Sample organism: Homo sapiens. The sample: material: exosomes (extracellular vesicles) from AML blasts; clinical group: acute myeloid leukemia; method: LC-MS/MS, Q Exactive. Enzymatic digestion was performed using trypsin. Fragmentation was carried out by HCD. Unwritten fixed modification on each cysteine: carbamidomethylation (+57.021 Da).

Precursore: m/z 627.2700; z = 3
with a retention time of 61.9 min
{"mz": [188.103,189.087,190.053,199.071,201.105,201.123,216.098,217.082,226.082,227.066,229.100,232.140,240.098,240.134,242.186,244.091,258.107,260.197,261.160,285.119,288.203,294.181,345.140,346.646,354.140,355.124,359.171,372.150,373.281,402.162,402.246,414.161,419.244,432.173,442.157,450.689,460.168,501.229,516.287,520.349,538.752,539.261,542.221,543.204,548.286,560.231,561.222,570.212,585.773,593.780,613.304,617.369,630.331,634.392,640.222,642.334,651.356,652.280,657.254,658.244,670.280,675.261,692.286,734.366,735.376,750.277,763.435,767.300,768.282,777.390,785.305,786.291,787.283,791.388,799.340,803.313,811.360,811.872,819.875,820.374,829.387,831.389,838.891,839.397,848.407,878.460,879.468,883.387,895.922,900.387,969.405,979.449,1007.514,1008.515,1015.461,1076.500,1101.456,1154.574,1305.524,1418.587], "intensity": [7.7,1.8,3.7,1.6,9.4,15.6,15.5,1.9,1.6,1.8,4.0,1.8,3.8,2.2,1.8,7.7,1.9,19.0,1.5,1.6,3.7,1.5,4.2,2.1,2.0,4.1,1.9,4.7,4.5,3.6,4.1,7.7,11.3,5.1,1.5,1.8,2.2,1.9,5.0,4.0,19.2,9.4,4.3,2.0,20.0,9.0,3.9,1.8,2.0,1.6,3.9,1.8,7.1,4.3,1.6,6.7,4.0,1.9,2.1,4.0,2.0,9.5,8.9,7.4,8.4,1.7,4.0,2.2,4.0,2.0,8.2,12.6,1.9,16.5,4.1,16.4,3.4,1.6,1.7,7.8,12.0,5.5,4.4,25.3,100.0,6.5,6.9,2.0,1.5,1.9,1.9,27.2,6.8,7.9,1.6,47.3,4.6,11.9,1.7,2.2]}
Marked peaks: y7 = 848.407; y9 = 1076.500; y8 = 979.449; y4 = 548.286; y9^2 = 538.752; y6 = 791.388; b7 = 803.313; b2 = 216.098; b7-17 = 786.291; y3 = 419.244; b6 = 675.261; internal PM-28 = 201.105; b5 = 560.231; y5 iso1 = 735.376; b7-18 = 785.305; internal QD = 244.091; a2 = 188.103; b4-18 = 414.161; y5 = 734.366; y7-17 = 831.389; b4 = 432.173; internal QDQ = 372.150; b5-18 = 542.221; internal SEQ = 345.140; internal PM = 229.100; internal EQ-18 = 240.098; y2 = 288.203; internal SEQD = 460.168; b6-18 = 657.254; b5-17 = 543.204; internal EQ = 258.107; y5-17^2 = 359.171; internal SE = 217.082; internal TS = 189.087; y10-18^2 = 593.780; b2-17 = 199.071; b3-18 = 285.119
Putative IDs:
- NTSEQDQPMGGWEMIR at M+1 | 0.90
Explained intensity: 60%; Bond coverage: 12 of 15; Source protein: Lamin-B1 (LMNB1, P20700); Residues: 458-473; Protein's organism: Homo sapiens; Stretches of unproven order: N1-T2, S3-E4, I15-R16